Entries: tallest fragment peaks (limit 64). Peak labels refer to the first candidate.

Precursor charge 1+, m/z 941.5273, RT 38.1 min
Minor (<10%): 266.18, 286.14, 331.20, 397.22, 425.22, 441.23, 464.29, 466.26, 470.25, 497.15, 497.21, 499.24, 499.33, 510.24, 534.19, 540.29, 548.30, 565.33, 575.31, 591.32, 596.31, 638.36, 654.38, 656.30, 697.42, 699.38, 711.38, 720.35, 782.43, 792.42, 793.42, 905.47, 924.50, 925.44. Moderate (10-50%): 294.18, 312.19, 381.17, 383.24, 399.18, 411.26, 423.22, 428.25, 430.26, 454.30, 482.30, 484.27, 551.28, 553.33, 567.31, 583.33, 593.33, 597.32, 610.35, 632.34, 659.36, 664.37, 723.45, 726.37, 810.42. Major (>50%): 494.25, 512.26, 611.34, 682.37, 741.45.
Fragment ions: 331.20: y3 +AQL, 430.26: y4 +V, 741.45: y7 +PTI, 399.18: b4, 512.26: b5 +I, 611.34: b6 +V, 682.37: b7 +A, 810.42: b8 +Q, 723.45: y7-18, 381.17: b4-18, 494.25: b5-18, 593.33: b6-18, 664.37: b7-18, 792.42: b8-18, 793.42: b8-17, 484.27: a5, 654.38: a7, 782.43: a8, 924.50: p-17, 294.18: internal-PTI-18, 312.19: internal-PTI, 411.26: internal-PTIV, 441.23: internal-EPTI, 482.30: internal-PTIVA, 610.35: internal-PTIVAQ
What it could be:
  AEPTIVAQL (near certain)
PTMs: none; Elemental formula: C42H72N10O14; Error: -3.1 ppm; Bond coverage: 6 of 8; Protein: Thiamine-triphosphatase (THTPA, Q9BU02); Taxon: Homo sapiens

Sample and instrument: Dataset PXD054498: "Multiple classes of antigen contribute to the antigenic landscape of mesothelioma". Origin (species): Homo sapiens. Sample details: material: pleural effusion cells; clinical group: epithelioid malignant pleural mesothelioma; extract: HLA class I peptides (W6/32 immunoprecipitation). There was no protease digestion in this experiment. Mass spectrometer: Bruker Daltonics timsTOF series.